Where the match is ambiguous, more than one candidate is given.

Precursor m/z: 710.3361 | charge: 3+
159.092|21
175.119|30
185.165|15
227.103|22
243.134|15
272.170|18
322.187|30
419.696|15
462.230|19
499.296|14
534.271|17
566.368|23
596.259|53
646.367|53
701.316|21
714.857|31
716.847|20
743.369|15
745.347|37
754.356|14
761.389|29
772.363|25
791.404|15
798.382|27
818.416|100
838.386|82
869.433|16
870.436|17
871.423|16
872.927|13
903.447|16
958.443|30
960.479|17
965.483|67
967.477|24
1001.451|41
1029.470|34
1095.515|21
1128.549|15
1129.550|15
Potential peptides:
#1 [+57.0215]-IC[+57.0215]HQIEYYFGDFNLPR (possible)
#2 IC[+57.0215]H[+57.0215]QIEYYFGDFNLPR (unlikely)
The doubt is over which residue is modified.
Fragment annotation, taking the likeliest candidate: 175.12 (y1) | 243.13 (internal IE) | 272.17 (y2) | 419.70 (b6++) | 499.30 (y4) | 596.26 (b4) | 646.37 (y5) | 761.39 (y6) | 818.42 (y7) | 838.39 (b6) | 965.48 (y8) | 1001.45 (b7) | 1128.55 (y9) | 1129.55 (y9 isotope)

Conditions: Taxon: Homo sapiens. Experimental condition: strain: HEK293T; material: cells; treatment: paclitaxel (mitotic arrest); time: mitosis; medium: DMEM with 10% fetal bovine serum; extract: anti-FLAG immunoprecipitation, in-gel digest. The digestion used trypsin. Acquired on Q Exactive HF with HCD.